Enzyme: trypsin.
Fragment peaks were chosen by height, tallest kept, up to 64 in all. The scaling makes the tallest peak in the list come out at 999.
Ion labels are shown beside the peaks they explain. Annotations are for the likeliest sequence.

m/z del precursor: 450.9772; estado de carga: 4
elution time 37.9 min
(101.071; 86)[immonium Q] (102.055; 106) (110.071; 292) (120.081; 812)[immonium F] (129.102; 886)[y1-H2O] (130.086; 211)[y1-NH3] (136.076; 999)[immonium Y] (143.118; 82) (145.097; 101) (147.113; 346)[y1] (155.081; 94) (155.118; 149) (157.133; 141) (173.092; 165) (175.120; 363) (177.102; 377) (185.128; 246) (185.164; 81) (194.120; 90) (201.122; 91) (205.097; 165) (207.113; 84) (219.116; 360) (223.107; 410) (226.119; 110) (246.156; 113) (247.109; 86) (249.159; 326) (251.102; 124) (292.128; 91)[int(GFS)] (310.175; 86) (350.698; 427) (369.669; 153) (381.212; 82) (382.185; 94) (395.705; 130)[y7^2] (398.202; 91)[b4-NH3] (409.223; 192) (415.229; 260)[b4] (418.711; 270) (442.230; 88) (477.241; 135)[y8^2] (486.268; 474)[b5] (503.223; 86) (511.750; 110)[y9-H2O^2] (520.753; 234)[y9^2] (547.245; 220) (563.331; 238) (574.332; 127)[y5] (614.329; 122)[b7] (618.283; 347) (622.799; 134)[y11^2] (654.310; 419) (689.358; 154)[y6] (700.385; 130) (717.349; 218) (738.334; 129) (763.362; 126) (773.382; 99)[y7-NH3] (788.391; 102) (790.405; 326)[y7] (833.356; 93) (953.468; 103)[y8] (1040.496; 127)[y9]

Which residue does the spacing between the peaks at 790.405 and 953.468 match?
The two peaks differ by 163.063; this matches tyrosine (Y), residue mass 163.063.

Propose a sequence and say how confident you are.
KTGQAAGFSYTDANKNK, probability 99%

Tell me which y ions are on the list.
y1, y5, y6, y7, y8, y9 and y11.

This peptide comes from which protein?
Cytochrome c, somatic (Cycs, P62897), residues 40 to 56.

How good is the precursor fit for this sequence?
A theoretical m/z of 450.9773 puts the error at -0.3 ppm.

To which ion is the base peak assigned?
Identity of m/z 136.076: immonium Y - the immonium ion of tyrosine.